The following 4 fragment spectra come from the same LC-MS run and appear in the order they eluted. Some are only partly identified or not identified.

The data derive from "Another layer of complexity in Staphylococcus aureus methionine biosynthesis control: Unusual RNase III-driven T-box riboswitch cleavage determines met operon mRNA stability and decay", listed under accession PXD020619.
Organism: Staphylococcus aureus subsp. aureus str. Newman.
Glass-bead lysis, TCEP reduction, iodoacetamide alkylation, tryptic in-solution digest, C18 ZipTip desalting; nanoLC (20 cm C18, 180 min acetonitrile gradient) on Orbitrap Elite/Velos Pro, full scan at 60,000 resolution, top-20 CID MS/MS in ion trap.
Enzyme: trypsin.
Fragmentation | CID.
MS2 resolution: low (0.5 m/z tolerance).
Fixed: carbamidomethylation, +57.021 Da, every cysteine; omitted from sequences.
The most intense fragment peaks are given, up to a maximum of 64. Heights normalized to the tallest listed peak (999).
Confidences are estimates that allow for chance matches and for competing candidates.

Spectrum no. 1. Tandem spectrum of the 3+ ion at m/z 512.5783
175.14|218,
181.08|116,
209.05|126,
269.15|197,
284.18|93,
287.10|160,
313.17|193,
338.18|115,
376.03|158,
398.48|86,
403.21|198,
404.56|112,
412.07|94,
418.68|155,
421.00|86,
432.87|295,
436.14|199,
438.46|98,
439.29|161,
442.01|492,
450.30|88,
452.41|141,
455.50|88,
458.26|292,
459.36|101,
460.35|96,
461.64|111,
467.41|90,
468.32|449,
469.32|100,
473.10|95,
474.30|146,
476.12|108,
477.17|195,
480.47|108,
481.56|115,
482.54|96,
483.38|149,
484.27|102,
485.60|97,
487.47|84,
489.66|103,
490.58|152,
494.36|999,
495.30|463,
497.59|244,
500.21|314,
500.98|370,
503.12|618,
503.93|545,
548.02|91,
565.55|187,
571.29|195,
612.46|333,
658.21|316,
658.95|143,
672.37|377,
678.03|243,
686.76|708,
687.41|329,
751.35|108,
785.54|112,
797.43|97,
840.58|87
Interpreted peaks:
313.17	y(2)
432.87	b(8)++
442.01	y(3)
461.64	y(7)++
483.38	b(9)++
497.59	y(8)++
548.02	b(10)++
571.29	y(4)
612.46	b(11)++
658.21	y(11)++
672.37	y(5)
686.76	y(12)++
751.35	b(7)
785.54	y(6)
Best candidate: YGGQHAHLTEEQR(+10), 99%
Intensity explained: 28%
Backbone bonds with an ion: 9 of 12

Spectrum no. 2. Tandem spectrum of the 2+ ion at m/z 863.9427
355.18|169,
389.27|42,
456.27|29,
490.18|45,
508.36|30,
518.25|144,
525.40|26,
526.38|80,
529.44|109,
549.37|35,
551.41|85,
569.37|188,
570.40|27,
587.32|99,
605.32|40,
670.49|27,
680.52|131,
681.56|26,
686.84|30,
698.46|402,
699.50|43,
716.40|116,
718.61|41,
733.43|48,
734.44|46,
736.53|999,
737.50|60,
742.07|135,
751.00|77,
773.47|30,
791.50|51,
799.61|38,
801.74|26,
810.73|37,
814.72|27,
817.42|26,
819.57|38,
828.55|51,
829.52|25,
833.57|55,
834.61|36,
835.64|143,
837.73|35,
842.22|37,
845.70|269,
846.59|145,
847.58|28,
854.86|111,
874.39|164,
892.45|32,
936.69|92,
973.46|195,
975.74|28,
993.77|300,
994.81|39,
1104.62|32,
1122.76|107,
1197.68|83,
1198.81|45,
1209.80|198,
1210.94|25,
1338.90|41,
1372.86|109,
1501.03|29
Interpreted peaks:
355.18	b(3)
389.27	y(3)
508.36	y(4)-H2O
518.25	b(4)
526.38	y(4)
587.32	b(5)-H2O
605.32	b(5)
716.40	b(6)-H2O
718.61	y(6)-H2O
734.44	b(6)
736.53	y(6)
737.50	y(6) M+1
742.07	y(13)-H2O++
751.00	y(13)++
773.47	b(7)-H2O
791.50	b(7)
835.64	y(7)
854.86	precursor-H2O++
874.39	b(8)-H2O
892.45	b(8)
936.69	y(8)
973.46	b(9)-H2O
975.74	y(9)-H2O
993.77	y(9)
994.81	y(9) M+1
1122.76	y(10)
1209.80	y(11)
1210.94	y(11) M+1
1372.86	y(12)
1501.03	y(13)
Best candidate: (+26)-AEQYSEGTVPLHTLR, 85%
Intensity explained: 62%
Backbone bonds with an ion: 10 of 14

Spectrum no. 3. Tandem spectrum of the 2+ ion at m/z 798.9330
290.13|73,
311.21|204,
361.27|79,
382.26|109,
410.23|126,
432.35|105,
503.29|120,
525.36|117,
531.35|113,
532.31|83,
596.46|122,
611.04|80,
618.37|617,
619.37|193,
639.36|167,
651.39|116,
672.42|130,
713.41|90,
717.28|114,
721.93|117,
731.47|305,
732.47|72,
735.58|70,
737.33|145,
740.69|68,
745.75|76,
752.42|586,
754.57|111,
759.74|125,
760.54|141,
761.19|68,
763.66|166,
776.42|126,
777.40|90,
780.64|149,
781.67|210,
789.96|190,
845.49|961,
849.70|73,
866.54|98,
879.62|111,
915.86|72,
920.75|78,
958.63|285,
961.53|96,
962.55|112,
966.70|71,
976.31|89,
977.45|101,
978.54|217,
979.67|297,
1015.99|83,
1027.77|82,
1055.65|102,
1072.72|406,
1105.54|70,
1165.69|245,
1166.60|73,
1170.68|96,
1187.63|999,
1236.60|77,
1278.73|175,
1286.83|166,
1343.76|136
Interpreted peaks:
311.21	b(4)
361.27	y(3)
382.26	a(5)
410.23	b(5)
432.35	y(4)
503.29	y(5)
525.36	b(6)
618.37	y(6)
619.37	y(6) M+1
639.36	b(7)
672.42	y(13)++
713.41	y(7)-H2O
721.93	y(14)++
731.47	y(7)
732.47	y(7) M+1
752.42	b(8)
789.96	precursor-H2O++
845.49	y(8)
866.54	b(9)
958.63	y(9)
961.53	b(10)-H2O
962.55	b(10)-NH3
979.67	b(10)
1055.65	y(10)-NH3
1072.72	y(10)
1165.69	b(12)
1166.60	b(12) M+1
1170.68	y(11)-NH3
1187.63	y(11)
1236.60	b(13)
1286.83	y(12)
1343.76	y(13)
Best candidate: (+26)-AGVGVDNINIDAATLK, 85%
Intensity explained: 68%
Backbone bonds with an ion: 12 of 15

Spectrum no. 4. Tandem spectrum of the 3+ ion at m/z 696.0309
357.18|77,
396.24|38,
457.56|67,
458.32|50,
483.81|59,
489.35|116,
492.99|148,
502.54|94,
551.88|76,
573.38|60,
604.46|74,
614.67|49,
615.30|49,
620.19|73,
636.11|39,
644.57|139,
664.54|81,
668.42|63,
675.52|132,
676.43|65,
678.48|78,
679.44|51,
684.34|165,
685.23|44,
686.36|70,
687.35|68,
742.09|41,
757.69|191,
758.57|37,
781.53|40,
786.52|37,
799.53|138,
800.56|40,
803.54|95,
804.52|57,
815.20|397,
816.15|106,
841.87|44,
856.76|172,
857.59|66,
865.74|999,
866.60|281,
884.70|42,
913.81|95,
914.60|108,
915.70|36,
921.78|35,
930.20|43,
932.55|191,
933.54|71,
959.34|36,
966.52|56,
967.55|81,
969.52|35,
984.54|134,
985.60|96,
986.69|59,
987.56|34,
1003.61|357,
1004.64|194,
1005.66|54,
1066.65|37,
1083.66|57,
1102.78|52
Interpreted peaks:
357.18	b(3)
489.35	y(4)
492.99	b(9)++
502.54	y(9)++
551.88	y(10)++
573.38	b(5)
604.46	y(5)
644.57	y(12)++
668.42	b(6)-H2O
675.52	y(6)
676.43	y(6) M+1
686.36	b(6)
742.09	b(14)++
757.69	y(14)++
781.53	b(7)-H2O
786.52	y(7)-NH3
799.53	b(7) or b(15)++
803.54	y(7)
804.52	y(7) M+1
815.20	y(15)++
865.74	y(16)++
914.60	y(8)-H2O
915.70	y(8)-H2O M+1
932.55	y(8)
933.54	y(8) M+1
966.52	b(9)-H2O
967.55	b(9)-NH3
984.54	b(9)
985.60	b(9) M+1
1003.61	y(9)
1004.64	y(9) M+1
1083.66	b(10)
1102.78	y(10)
Best candidate: MN(-nh3)KTDLINAVAEQADLTKK, 65%